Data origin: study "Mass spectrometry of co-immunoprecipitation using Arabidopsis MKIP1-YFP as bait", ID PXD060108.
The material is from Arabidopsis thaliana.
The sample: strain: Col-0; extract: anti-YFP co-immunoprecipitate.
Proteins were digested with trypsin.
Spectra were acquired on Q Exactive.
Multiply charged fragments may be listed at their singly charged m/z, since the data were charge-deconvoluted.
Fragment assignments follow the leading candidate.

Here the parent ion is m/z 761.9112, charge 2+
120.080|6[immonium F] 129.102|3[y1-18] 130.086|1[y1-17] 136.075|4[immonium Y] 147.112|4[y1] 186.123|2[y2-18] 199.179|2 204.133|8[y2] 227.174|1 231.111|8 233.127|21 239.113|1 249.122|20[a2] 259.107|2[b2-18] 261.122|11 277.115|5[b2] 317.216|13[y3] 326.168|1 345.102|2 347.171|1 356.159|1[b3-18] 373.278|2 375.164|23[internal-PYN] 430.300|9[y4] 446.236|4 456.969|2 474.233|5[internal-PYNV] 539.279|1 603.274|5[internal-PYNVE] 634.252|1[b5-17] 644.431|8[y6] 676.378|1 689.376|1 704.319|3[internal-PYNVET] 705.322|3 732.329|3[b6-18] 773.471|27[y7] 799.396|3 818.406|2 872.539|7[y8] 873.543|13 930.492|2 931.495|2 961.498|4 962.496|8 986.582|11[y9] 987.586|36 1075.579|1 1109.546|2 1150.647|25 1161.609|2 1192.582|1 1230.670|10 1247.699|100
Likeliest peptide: EFPYNVETIILGK
Chance of being right: 99%
Also possible: none
PTMs: none | Chemical formula: C72H111N15O21 | Monoisotopic mass: 1521.8079 Da | Intensity explained: 38% | Cleavages seen: 9 of 12 | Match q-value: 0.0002 | Neutral mass: 1521.808 Da | Order not fixed by the main ion series: E1-F2, P3-Y4, T8-I9